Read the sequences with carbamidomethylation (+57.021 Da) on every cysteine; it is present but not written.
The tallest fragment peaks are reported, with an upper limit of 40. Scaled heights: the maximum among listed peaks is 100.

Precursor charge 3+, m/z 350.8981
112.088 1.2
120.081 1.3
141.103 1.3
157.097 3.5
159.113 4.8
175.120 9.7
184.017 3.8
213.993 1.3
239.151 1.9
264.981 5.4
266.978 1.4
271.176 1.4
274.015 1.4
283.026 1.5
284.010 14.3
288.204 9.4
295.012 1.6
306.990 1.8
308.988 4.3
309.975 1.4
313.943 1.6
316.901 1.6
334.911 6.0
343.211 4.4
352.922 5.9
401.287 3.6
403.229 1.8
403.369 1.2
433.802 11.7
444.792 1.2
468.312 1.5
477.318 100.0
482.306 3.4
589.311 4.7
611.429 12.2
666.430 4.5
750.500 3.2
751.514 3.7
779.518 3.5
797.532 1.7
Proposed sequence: PSVRPLLLR
Reliability: 0.99
Competing matches: none close
Modifications: none | Formula: C48H87N15O11 | Calculated monoisotopic mass: 1049.6709 Da | Precursor error: +1.4 ppm | Species: Homo sapiens | Residues the ladder does not order: V3-R4, P5-L6
Ion assignments:
| m/z | ion |
|---|---|
| 112.088 | R-NH3 immonium |
| 157.097 | a2 |
| 175.120 | y1 |
| 271.176 | y2-NH3 |
| 288.204 | y2 |
| 343.211 | int SVR |
| 401.287 | y3 |
| 433.802 | y7(2+) |
| 468.312 | y8-H2O(2+) |
| 477.318 | y8(2+) |
| 611.429 | y5 |
| 750.500 | y6-NH3 |

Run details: The sample was obtained from Homo sapiens. Proteins were proteolysed with trypsin. The fragmentation method was HCD.